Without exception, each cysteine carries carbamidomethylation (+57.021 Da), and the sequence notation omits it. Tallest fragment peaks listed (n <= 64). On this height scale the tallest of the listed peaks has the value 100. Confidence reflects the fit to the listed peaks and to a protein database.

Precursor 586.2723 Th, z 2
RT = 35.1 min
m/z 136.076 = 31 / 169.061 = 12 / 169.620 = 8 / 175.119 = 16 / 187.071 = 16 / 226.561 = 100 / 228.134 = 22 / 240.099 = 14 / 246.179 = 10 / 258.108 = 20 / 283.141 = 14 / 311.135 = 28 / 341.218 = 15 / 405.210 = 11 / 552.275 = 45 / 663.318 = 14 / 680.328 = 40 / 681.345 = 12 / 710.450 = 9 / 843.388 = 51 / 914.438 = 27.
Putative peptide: EGAAYQFTER
Est. probability: 99%
Could also be: nothing close
Modifications: none | Monoisotopic mass: 1170.5306 Da | Precursor mass error: -0.4 ppm | Intensity explained: 63% | Cleavages seen: 7 of 9 | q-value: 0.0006 | Protein match: pullulanase (A4H02_06030, A0A1E3G2N4) | Position in protein: 54-63 | Observed mass: 1170.530 Da | Order not shown by the fragments: E1-G2, T8-E9
Fragment ions:
  136.076 imm Y
  169.061 b2-H2O
  175.119 y1
  187.071 b2
  240.099 b3-H2O
  258.108 b3
  311.135 b4-H2O
  405.210 y3
  552.275 y4
  663.318 y5-NH3
  680.328 y5
  843.388 y6
  914.438 y7

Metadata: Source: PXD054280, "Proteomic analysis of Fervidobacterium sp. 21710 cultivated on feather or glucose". Experimental condition: organism: Fervidobacterium sp; strain: DSM 21710; genome: CP126500. For digestion, trypsin was used. The mass spectrometer was Orbitrap Exploris 480.